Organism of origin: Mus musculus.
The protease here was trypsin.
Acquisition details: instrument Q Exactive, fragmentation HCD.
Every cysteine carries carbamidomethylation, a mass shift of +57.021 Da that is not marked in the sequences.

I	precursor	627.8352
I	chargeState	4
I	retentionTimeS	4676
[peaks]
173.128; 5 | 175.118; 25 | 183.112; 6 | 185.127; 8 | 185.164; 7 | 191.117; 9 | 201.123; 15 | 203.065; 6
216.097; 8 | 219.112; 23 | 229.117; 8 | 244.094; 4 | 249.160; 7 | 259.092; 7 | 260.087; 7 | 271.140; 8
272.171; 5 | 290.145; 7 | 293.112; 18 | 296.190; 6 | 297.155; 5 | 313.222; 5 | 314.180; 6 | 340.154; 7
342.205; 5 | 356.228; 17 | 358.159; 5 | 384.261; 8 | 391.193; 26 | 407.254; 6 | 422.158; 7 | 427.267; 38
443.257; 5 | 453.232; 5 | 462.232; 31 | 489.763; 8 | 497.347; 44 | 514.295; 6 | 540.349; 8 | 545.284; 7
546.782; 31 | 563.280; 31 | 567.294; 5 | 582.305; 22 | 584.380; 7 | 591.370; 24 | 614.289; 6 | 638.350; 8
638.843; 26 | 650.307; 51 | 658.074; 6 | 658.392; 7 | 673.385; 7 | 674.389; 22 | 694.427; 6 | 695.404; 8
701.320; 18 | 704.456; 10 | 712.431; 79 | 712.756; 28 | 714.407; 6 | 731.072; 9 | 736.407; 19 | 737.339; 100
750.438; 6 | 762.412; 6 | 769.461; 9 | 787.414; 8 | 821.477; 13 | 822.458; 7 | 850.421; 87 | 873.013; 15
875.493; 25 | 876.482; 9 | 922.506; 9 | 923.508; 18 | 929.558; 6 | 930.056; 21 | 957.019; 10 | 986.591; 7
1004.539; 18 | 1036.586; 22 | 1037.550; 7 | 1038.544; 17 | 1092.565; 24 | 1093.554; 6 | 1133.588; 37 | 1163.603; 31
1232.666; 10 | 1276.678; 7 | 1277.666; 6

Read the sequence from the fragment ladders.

A neutral mass of 2507.312 Da follows from the precursor at m/z 627.8352 with charge 4+.

y ions in order from the C-terminus, measured from water plus a proton (19.018):
y1 175.118: +156.100 = R
y2 290.145: +115.027 = D
y3 391.193: +101.048 = T
y4 462.232: +71.039 = A
y5 563.280: +101.048 = T
y6 650.307: +87.027 = S
y7 737.339: +87.032 = S
y8 850.421: +113.082 = L/I
y(n) 1092.565: +242.144 = a gap that fits E + L/I, or K + N (order open)
y(n) 1163.603: +71.038 = A
y(n) 1276.678: +113.075 = L/I
How far from the last y ion to MH+? 1231.64 = an unassigned stretch

The b ladder begins at 1.007 (a proton) and is read from the N-terminus:
b(n) 313.222: +312.215 = tentatively R + R
b(n) 384.261: +71.039 = A
b(n) 497.347: +113.086 = L/I
b(n) 584.380: +87.033 = S
b(n) 712.431: +128.051 = Q
b(n) 875.493: +163.062 = Y
b(n) 1004.539: +129.046 = E
b(n) 1133.588: +129.049 = E
b(n) 1232.666: +99.078 = V

Partial sequence: {312.215}ALSQYEEVLA{242.144}LSSTATDR. L is written for L/I.

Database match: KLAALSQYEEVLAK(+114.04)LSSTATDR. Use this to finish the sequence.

KLA accounts for the 312.215 gap (calc. 312.216).
K(+114.04) accounts for the 242.144 gap (calc. 242.138).
The peptide's calculated mass is 2507.323 Da.

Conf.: 99%
Fragment assignments: int. LS-CO (173.128) | y1 (175.118) | int. LS-H2O (183.112) | int. LA (185.127) | int. LS (201.123) | int. SQ (216.097) | int. EV (229.117) | int. EE (259.092) | y2 (290.145) | int. YE (293.112) | b3 (313.222) | int. AK(+114.04) (314.180) | int. EVL (342.205) | int. K(+114.04)L (356.228) | int. EEV (358.159) | b4 (384.261) | y3 (391.193) | int. YEE (422.158) | int. LAK(+114.04) (427.267) | int. K(+114.04)LS (443.257) | y4 (462.232) | b5 (497.347) | int. AK(+114.04)LS (514.295) | int. LAK(+114.04)L (540.349) | y14+++ (545.284) | y9++ (546.782) | y5 (563.280) | b10++ (567.294) | y10++ (582.305) | b6 (584.380) | y11++ (638.843) | y6 (650.307) | b7-H2O (694.427) | b7-NH3 (695.404) | b7 (712.431) | y7 (737.339) | y8 (850.421) | b8 (875.493) | b9 (1004.539) | y9 (1092.565) | b10 (1133.588) | y10 (1163.603) | b11 (1232.666) | y11 (1276.678)